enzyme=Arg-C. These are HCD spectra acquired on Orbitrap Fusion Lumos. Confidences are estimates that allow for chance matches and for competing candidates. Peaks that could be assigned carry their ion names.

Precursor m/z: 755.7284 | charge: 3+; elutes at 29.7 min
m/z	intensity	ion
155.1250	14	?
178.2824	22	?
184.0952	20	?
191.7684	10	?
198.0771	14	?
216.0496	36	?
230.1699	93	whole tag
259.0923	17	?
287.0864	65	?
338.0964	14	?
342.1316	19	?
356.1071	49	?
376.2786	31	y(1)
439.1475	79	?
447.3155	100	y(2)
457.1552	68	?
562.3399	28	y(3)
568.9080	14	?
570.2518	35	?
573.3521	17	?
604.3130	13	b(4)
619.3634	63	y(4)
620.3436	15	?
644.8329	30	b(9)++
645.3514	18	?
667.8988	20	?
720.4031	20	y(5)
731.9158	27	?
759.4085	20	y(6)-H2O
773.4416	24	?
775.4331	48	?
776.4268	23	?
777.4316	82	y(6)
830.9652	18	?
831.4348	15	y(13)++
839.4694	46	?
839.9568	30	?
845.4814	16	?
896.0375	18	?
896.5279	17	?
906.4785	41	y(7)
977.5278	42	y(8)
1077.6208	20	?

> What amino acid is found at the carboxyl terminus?
Lysine, written K.

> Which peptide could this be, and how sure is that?
1) [TMT6plex]-DASTLQSQK[Succinyl]AEGTGDAK[TMT6plex] - strong, 90%